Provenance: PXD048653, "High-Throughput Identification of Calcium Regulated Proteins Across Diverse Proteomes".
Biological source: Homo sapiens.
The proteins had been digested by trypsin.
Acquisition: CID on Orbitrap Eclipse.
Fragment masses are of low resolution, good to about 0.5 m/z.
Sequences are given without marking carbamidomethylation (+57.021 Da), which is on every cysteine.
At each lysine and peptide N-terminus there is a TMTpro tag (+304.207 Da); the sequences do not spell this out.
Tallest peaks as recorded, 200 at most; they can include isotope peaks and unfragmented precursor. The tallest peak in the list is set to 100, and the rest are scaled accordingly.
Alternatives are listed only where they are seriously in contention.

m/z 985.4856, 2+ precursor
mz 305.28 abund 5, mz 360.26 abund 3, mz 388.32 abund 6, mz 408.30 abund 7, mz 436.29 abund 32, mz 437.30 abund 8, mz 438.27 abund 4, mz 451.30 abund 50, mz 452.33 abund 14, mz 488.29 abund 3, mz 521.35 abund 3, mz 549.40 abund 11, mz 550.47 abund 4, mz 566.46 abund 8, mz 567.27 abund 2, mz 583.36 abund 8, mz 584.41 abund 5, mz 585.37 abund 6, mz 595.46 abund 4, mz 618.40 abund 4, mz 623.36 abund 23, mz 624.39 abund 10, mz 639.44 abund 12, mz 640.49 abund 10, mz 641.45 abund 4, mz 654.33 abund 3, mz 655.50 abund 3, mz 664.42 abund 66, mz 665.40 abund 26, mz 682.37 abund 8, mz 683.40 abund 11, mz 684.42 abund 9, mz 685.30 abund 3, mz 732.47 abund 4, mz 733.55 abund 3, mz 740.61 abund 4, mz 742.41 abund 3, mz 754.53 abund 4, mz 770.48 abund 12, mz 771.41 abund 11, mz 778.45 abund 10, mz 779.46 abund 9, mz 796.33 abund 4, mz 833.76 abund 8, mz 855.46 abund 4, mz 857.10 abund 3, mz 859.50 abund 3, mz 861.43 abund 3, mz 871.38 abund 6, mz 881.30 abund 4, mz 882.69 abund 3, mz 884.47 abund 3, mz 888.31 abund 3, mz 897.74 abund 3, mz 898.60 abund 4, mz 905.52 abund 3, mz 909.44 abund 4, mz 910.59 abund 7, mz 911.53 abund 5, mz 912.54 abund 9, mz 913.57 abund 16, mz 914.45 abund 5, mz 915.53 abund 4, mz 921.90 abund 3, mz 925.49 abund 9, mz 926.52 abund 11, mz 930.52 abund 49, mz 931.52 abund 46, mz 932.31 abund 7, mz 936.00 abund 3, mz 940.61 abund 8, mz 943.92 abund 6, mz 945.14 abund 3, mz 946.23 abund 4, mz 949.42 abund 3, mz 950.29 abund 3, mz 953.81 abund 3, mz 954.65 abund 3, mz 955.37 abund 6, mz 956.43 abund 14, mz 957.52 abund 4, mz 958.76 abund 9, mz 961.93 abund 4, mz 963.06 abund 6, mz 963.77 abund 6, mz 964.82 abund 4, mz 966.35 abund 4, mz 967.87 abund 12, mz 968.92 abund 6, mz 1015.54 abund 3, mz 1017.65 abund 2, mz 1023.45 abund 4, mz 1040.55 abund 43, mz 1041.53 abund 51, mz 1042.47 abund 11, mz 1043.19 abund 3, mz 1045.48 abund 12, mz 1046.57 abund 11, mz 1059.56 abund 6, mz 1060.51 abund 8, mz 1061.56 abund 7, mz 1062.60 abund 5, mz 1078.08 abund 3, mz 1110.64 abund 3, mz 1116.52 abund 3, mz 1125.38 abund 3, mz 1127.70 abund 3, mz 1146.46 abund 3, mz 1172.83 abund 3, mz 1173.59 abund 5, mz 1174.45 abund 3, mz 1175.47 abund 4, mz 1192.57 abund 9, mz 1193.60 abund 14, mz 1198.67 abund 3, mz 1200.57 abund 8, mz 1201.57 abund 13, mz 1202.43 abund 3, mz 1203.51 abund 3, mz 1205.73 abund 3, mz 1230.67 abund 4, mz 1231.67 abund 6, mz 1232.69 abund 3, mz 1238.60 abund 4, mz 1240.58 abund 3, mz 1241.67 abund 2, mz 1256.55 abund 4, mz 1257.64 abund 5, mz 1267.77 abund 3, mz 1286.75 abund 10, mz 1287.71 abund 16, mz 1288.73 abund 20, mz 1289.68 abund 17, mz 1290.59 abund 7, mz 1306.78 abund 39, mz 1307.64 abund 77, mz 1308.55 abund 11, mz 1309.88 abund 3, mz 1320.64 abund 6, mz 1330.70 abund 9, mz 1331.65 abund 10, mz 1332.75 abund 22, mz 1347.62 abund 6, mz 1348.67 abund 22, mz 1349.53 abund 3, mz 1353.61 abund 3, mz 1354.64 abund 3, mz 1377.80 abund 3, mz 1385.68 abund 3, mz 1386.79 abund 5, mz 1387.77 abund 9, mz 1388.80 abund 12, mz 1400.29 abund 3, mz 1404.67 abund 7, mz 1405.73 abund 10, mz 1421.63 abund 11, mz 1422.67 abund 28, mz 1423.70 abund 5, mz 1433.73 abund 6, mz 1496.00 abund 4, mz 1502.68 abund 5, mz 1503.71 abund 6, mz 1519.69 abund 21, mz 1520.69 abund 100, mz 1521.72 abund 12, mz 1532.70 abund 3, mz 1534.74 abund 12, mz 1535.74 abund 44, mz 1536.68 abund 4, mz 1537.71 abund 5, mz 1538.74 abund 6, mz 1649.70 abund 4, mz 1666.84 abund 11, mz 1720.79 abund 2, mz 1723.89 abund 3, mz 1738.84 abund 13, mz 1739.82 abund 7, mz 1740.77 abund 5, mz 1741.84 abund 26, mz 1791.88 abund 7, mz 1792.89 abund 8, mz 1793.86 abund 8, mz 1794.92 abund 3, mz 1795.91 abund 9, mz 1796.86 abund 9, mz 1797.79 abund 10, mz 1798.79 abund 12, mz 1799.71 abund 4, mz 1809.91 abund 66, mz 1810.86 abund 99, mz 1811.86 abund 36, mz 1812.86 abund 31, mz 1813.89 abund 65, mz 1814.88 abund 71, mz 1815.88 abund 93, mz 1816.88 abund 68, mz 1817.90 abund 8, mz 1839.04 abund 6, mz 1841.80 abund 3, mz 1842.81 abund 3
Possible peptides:
1. MLDNFDCFGDK, almost certain, 99%
PTMs: only the fixed ones | Elemental formula: C74[13C]14H134N16[15N]4O26S2 | Calculated monoisotopic mass: 1968.9571 Da | Error: -0.2 ppm | Cleavages seen: 10 of 10 | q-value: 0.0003 | Species: Homo sapiens
Annotated peaks: y1 451.30 | y2 566.46 | y3 623.36 | y4 770.48 | y5 930.52 | y6 1045.48 | y7 1192.57 | y8 1306.78 | y9 1421.63 | y10 1534.74 | b1 436.29 | b2 549.40 | b3 664.42 | b4 778.45 | b5 925.49 | b6 1040.55 | b7 1200.57 | b8 1347.62 | b10 1519.69 | y5-H2O 912.54 | b8-NH3 1330.70 | b10-NH3 1502.68 | a1 408.30 | a2 521.35 | b1 iso1 437.30 | y1 iso1 452.33 | b2 iso1 550.47 | y2 iso1 567.27 | y3 iso1 624.39 | b3 iso1 665.40